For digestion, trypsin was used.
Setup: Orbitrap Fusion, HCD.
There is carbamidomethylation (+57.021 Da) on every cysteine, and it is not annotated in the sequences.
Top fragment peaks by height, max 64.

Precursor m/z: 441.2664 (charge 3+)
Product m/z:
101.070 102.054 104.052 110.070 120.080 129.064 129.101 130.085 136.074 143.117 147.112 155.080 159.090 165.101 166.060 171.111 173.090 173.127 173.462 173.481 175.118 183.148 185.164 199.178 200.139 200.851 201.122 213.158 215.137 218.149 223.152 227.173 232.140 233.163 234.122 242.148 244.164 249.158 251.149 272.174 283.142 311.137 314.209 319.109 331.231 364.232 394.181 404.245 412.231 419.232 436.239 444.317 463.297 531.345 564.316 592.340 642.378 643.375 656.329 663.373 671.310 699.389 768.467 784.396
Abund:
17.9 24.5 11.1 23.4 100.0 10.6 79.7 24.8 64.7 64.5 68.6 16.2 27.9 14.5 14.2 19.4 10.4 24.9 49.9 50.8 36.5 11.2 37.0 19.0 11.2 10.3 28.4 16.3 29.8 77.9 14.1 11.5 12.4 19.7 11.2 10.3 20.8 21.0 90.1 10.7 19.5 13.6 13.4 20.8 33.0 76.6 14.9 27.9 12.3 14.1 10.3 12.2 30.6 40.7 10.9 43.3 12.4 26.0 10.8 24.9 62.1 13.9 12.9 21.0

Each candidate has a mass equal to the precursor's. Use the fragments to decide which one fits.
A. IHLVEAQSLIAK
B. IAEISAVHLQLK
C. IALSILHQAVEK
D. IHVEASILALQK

Answer: A (IHLVEAQSLIAK). Series b and y, matched ions: 10 for A, 1 for B, 1 for C and 2 for D.

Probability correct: 99%
What each peak is: {"imm Q": 101.070, "imm E": 102.054, "imm H": 110.070, "y1-H2O": 129.101, "y1-NH3": 130.085, "y1": 147.112, "y2-H2O": 200.139, "y2-NH3": 201.122, "y2": 218.149, "a2": 223.152, "b2": 251.149, "y3-NH3": 314.209, "y3": 331.231, "b3": 364.232, "y4": 444.317, "b4": 463.297, "y5": 531.345, "b5": 592.340, "y6-NH3": 642.378, "b6": 663.373}